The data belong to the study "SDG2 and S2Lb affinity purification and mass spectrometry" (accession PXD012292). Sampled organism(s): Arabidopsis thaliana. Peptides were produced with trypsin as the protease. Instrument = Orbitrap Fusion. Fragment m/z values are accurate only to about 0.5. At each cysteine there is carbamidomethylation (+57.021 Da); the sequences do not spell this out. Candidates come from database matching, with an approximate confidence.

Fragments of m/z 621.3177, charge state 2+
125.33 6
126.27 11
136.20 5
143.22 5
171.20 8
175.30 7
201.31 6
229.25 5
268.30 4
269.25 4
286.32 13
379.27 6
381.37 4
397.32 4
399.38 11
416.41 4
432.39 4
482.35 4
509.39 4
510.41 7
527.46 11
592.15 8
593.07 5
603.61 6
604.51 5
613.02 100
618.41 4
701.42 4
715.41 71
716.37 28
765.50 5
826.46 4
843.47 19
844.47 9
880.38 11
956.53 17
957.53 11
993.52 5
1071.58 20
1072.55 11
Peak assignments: 715.41: y5, 716.37: y5 M+1, 1071.58: y8, 843.47: y6, 956.53: y7, 286.32: b2, 527.46: b4 or y8-18^2, 399.38: b3, 1072.55: y8 M+1, 957.53: y7 M+1, 844.47: y6 M+1, 171.20: b1, 510.41: b4-17, 175.30: y1, 143.22: a1, 381.37: b3-18, 268.30: b2-18, 509.39: b4-18, 432.39: y3, 618.41: y4, 826.46: y6-17
Top candidate: [Acetyl]-KDIQPWQER (prob. 90%)
Modified residues: acetylation on the N-terminus | Molecular formula: C55H84N16O17 | Bond coverage: 7 of 8 | Protein: Photosystem II CP43 reaction center protein (psbC, P56778) | Residues: 382-390 | Measured neutral mass: 1240.621 Da